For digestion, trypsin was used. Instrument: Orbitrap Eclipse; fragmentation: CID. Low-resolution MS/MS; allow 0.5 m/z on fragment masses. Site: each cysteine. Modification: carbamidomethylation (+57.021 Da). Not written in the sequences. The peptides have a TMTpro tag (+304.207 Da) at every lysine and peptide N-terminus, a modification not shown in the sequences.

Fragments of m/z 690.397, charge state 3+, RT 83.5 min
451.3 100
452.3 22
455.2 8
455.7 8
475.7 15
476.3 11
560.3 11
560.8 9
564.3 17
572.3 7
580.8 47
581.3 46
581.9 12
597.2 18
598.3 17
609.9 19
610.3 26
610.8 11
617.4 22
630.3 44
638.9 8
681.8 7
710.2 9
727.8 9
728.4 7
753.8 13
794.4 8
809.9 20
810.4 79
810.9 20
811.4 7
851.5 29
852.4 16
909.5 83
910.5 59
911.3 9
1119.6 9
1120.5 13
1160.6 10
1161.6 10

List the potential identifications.
FTEAGVPIVGDDIK
Confidence: secure, 99%

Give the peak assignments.
451.3 y1+
455.2 b6++
560.3 b8++
564.3 y2+
580.8 y8++
610.3 b9++
630.3 y9++
638.9 b10++
753.8 b12++
794.4 y4+
809.9 b13++ or y13++
851.5 y5+
852.4 y5+ isotope
909.5 b6+
910.5 b6+ isotope
1119.6 b8+
1160.6 y8+

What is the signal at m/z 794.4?
The m/z 794.4 peak is y4+, meaning the last 4 residues (DDIK), charge 1+.

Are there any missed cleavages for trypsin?
None were missed.